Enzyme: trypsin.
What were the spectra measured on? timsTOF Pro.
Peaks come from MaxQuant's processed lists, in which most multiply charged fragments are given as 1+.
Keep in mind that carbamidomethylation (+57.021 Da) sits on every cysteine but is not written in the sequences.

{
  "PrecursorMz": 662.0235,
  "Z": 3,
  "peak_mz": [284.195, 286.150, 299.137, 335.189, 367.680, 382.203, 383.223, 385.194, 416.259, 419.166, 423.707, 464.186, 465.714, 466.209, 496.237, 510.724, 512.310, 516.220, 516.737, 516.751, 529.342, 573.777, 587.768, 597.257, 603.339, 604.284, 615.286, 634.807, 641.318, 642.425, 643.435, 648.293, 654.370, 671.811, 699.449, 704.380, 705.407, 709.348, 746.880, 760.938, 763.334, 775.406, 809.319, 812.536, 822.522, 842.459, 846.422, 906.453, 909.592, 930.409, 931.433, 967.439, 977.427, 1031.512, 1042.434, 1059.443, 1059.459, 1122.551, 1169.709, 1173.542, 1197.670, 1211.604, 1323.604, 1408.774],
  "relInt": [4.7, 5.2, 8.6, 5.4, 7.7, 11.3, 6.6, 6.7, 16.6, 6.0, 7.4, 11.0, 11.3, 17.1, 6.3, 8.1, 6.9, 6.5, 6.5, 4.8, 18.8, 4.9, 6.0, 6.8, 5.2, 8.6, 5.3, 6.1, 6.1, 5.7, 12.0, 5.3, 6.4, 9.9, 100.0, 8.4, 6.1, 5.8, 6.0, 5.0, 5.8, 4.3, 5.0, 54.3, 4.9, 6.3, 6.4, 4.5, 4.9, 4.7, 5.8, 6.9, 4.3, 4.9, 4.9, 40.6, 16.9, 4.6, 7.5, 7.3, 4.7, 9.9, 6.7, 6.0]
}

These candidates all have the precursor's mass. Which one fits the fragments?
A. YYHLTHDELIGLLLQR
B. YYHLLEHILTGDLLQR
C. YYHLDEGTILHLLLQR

A

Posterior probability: 0.99
Fragment assignments:
- y_3, 416.26
- y_4, 529.34
- y_5, 642.43
- y_6, 699.45
- y_7, 812.54
- y_10, 1169.71
- y_13++, 760.94
- b_3, 464.19
- b_7, 930.41
- b_7++, 465.71
- b_8, 1059.46
- y_2-NH3, 286.15
- y_4-NH3, 512.31
- a_2, 299.14
- internal LIG, 284.20